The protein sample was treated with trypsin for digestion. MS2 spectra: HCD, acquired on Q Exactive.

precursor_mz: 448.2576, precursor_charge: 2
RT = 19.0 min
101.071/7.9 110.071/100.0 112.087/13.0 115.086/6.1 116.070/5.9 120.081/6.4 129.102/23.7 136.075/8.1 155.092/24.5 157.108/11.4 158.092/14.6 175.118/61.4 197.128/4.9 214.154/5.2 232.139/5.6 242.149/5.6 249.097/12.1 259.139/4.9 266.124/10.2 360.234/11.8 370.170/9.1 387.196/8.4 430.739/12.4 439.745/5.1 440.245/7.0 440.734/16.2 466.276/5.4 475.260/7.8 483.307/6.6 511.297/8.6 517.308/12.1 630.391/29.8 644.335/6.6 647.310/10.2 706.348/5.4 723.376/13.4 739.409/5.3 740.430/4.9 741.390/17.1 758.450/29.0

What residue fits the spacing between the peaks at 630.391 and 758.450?
Peak-to-peak difference 128.059; matches glutamine (Q), residue mass 128.059.

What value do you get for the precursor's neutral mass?
894.501 Da, the result of (m/z minus 1.00728) times 2.

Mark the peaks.
175.118 -> y(1), 517.308 -> y(4), 630.391 -> y(5), 758.450 -> y(6), 266.124 -> b(2), 157.108 -> y(1)-18, 158.092 -> y(1)-17, 259.139 -> y(2)-17, 387.196 -> y(3)-17, 249.097 -> b(2)-17, 475.260 -> b(4)-17, 439.745 -> parent-17^2, 214.154 -> int QI-28, 242.149 -> int QI, 101.071 -> imm Q, 110.071 -> imm H, 112.087 -> imm R-17

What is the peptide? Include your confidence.
HQILQTR, probability 99%
Probable second peptide in the scan: RPSGIPDR [z=2] - 511.297 -> b(5), 644.335 -> y(6), 723.376 -> b(7), 741.390 -> y(7)